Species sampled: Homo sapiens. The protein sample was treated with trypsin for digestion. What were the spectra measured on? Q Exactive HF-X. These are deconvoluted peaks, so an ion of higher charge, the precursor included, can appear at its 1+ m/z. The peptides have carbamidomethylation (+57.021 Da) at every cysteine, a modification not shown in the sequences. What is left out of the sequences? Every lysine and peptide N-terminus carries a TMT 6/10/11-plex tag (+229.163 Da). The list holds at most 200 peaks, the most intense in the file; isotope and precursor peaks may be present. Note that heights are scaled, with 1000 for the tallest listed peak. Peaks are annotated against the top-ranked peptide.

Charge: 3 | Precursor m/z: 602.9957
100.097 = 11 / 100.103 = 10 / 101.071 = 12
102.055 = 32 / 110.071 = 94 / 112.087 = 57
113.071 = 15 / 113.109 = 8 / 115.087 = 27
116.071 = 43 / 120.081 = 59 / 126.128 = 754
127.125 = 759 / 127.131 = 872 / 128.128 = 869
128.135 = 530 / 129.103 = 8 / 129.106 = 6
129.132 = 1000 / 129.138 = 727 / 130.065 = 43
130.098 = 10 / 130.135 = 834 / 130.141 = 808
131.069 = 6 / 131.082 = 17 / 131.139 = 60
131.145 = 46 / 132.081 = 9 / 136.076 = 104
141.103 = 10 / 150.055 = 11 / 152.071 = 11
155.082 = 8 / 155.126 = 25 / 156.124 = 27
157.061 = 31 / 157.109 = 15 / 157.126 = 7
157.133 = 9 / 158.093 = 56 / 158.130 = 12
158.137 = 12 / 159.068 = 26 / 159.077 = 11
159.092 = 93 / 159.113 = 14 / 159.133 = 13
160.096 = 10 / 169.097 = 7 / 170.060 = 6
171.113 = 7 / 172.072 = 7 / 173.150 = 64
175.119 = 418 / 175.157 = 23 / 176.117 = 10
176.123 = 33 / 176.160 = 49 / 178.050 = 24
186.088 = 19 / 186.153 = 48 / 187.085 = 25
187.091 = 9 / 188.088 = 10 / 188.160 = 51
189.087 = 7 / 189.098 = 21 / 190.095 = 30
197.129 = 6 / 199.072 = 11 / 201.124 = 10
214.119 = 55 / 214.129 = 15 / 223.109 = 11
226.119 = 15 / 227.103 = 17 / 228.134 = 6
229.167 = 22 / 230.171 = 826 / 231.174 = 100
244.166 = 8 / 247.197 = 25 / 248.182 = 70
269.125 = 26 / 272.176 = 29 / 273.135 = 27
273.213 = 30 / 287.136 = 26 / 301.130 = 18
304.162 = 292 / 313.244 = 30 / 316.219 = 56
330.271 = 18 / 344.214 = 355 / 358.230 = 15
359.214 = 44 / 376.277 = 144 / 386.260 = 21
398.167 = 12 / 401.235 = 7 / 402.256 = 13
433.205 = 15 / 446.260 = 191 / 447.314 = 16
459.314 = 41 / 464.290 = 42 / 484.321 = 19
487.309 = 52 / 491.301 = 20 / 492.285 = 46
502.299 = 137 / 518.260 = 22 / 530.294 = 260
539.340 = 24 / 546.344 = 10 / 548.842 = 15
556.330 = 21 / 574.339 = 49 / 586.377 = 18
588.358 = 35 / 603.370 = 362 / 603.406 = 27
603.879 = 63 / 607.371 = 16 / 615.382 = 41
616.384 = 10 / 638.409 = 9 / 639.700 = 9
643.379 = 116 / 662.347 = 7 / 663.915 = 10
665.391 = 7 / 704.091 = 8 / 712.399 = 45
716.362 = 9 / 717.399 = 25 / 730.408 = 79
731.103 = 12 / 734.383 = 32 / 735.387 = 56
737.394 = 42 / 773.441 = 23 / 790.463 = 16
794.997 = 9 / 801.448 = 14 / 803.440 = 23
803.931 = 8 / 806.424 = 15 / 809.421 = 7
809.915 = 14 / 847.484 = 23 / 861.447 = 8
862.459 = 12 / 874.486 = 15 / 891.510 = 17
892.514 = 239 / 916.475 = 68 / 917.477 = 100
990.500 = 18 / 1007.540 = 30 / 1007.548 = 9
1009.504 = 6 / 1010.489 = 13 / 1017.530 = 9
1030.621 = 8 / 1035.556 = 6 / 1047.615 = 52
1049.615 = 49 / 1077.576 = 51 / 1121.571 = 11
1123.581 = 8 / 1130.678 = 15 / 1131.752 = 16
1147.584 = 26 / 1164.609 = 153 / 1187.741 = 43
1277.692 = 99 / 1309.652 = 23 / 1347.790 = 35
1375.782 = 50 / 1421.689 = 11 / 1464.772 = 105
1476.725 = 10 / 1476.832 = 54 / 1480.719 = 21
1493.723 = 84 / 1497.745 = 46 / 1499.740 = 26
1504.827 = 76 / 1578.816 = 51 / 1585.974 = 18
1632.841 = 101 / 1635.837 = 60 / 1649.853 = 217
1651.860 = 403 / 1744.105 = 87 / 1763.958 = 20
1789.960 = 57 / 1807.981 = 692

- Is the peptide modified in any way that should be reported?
  Nope.

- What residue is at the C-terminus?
  Arginine, R.

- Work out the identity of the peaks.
  imm. E	102.055
imm. R-NH3	112.087
reporter	126.128
reporter	127.125
reporter	127.131
reporter	128.128
reporter	128.135
reporter	129.132
reporter	129.138
reporter	130.135
reporter	130.141
reporter	131.139
reporter	131.145
y(1)-H2O	157.109
y(1)-NH3	158.093
imm. W	159.092
imm. W isotope	160.096
y(1)	175.119
y(1) isotope	176.123
tag ion	230.171
tag ion isotope	231.174
y(2)-NH3	287.136
y(2)	304.162
a(1)	316.219
b(1)	344.214
y(3)	433.205
y(5)++	446.260
a(2)	502.299
b(2)	530.294
internal DTK-H2O	556.330
internal DTK	574.339
internal TKE	588.358
a(3)	615.382
a(3) isotope	616.384
b(3)	643.379
b(4)-H2O	712.399
internal TKEE	717.399
b(4)	730.408
y(4)-NH3	773.441
y(4)	790.463
b(5)	801.448
y(5)-NH3	874.486
y(5)	891.510
b(6)	916.475
b(7)	1017.530
y(7)	1077.576
y(8)-NH3	1147.584
y(8)	1164.609
y(9)	1277.692

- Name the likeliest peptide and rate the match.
  NWLSADTKEER (99%)